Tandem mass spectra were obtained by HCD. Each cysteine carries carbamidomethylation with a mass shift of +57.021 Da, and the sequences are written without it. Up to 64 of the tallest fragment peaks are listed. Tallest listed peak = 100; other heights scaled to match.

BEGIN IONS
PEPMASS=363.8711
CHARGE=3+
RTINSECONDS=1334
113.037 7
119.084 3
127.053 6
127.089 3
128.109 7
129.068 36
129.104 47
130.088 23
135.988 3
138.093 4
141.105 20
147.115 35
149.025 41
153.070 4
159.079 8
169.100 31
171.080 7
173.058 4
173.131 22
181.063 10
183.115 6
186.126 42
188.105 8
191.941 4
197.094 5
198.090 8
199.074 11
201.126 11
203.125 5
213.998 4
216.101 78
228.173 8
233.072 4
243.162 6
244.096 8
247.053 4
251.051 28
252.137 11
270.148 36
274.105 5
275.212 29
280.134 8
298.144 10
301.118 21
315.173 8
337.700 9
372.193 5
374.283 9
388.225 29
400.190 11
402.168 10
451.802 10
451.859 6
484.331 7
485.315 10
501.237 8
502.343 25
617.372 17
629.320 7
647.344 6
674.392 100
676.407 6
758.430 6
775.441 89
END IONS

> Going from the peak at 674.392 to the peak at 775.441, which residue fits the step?
The interval measures 101.049 and matches threonine (T), residue mass 101.048.

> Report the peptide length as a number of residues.
Residue count: 10.

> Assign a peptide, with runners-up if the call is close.
TNVTGDQVKK (almost certain)

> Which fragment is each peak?
147.115	y1
275.212	y2
374.283	y3
502.343	y4
617.372	y5
674.392	y6
337.700	y6++
775.441	y7
388.225	y7++
216.101	b2
315.173	b3
129.104	y1-H2O
130.088	y1-NH3
484.331	y4-H2O
485.315	y4-NH3
243.162	y4-NH3++
198.090	b2-H2O
199.074	b2-NH3
298.144	b3-NH3
188.105	a2
159.079	int TG
173.058	int GD
173.131	int VT-CO
183.115	int VT-H2O
201.126	int VT
228.173	int VK
244.096	int DQ
274.105	int TGD
301.118	int GDQ
372.193	int NVTG
400.190	int GDQV
402.168	int TGDQ

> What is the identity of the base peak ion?
The peak at m/z 674.392 is assigned to y6, which represents the last 6 residues (GDQVKK), charge 1+.